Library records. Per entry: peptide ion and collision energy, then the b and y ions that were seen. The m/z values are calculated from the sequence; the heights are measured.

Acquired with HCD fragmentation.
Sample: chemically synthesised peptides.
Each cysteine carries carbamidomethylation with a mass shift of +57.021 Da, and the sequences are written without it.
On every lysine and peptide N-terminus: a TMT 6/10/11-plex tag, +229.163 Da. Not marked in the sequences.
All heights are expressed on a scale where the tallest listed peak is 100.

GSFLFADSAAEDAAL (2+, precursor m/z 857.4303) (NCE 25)
<pre>
[852.482,100] [b6]
[781.445,93] [b5]
[1125.578,90] [b9]
[634.376,69] [b4]
[967.509,69] [b7]
[1196.615,55] [b10]
[1054.541,41] [b8]
[1325.657,21] [b11]
[521.292,17] [b3]
</pre>

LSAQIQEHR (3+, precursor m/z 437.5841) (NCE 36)
<pre>
[501.323,100] [b3]
[629.382,99] [b4]
[430.286,68] [b2]
[569.279,67] [y4]
[175.119,64] [y1]
[312.178,61] [y2]
[441.220,32] [y3]
[682.363,29] [y5]
[343.254,27] [b1]
[742.466,7] [b5]
[156.593,5] [y2(2+)]
[810.422,2] [y6]
[341.685,1] [y5(2+)]
[870.525,1] [b6]
</pre>

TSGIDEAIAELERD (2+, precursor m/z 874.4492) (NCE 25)
<pre>
[807.930,100] [b13(2+)]
[703.382,96] [b5]
[1045.516,78] [y9]
[532.273,48] [y4]
[331.218,42] [b1]
[290.146,35] [y2]
[588.355,32] [b4]
[832.425,31] [b6]
[1216.626,31] [b10]
[903.462,30] [b7]
[916.473,27] [y8]
[732.352,21] [y6]
[1417.681,20] [y13]
[1016.546,19] [b8]
[418.250,17] [b2]
[1160.543,15] [y10]
[475.271,13] [b3]
[845.436,13] [y7]
[1330.649,13] [y12]
[1458.753,13] [b12]
[1087.583,10] [b9]
[1329.710,9] [b11]
[419.188,7] [y3]
</pre>

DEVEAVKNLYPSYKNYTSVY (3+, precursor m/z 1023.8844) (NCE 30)
<pre>
[810.456,100] [b10(2+)]
[728.924,57] [b9(2+)]
[672.382,27] [b8(2+)]
[1450.742,27] [y10]
[615.361,17] [b7(2+)]
[345.197,10] [b1]
[474.240,10] [b2]
[702.351,8] [b4]
[725.874,8] [y10(2+)]
[872.456,7] [b6]
[1613.805,6] [y11]
[573.308,5] [b3]
[773.388,5] [b5]
[1099.599,5] [y14(2+)]
[1103.593,4] [y7]
[1184.651,4] [y16(2+)]
[1619.905,4] [b10]
[1249.173,3] [y17(2+)]
[1298.707,3] [y18(2+)]
[807.406,2] [y11(2+)]
[984.030,2] [b13(2+)]
[1149.133,2] [y15(2+)]
[1162.659,2] [b14(2+)]
[1266.657,2] [y8]
[1353.689,2] [y9]
[1363.228,2] [y19(2+)]
[281.150,1] [y2]
[858.982,1] [b11(2+)]
[1343.757,1] [b8]
[1840.932,1] [y13]
</pre>

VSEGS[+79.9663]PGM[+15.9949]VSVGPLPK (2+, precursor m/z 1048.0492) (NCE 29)
<pre>
[473.328,100] [y2]
[740.487,49] [y5]
[1326.765,27] [y11]
[376.276,24] [y1]
[926.587,18] [y7]
[683.465,17] [y4]
[329.239,15] [b1]
[545.313,13] [b3]
[839.555,11] [y6]
[602.335,8] [b4]
[416.271,6] [b2]
[1169.511,6] [b9]
[769.333,5] [b5]
[1025.656,5] [y8]
[1070.443,5] [b8]
[1622.770,5] [b14]
</pre>